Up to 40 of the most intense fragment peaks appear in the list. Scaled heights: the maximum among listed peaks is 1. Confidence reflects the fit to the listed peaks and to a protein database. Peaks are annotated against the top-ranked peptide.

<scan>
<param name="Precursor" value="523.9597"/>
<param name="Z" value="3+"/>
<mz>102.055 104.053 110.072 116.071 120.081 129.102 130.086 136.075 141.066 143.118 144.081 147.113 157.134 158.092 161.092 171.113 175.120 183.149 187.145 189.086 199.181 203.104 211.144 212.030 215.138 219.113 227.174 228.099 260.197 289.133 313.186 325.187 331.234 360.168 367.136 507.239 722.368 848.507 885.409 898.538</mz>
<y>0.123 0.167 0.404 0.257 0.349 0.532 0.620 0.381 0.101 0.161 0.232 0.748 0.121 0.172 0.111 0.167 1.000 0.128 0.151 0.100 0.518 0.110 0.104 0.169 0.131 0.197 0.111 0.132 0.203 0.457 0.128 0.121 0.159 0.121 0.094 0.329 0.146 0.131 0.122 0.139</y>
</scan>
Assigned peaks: 147.11 y1 +K, 260.20 y2 +I, 331.23 y3 +A, 227.17 b2 +IL, 129.10 y1-H2O, 130.09 y1-NH3, 199.18 a2, 313.19 int(IQA), 367.14 int(DNH), 102.06 imm. E, 110.07 imm. H, 136.08 imm. Y
Putative peptide: ILDNHELYIQAIK
Posterior probability: 0.90
Chemical formula: C72H116N18O21
Mass error: +0.7 ppm
Intensity explained: 42%
Source protein: Gluconate operon transcriptional repressor (gntR, P10585)
Observed mass: 1568.857 Da
Residues the ladder does not order: D3-Q10

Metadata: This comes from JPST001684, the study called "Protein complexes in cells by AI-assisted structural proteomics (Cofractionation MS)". Taxonomy: Bacillus subtilis subsp. subtilis str. 168. Sample conditions: strain: 168. Peptides were produced with trypsin as the protease. The instrument was Q Exactive.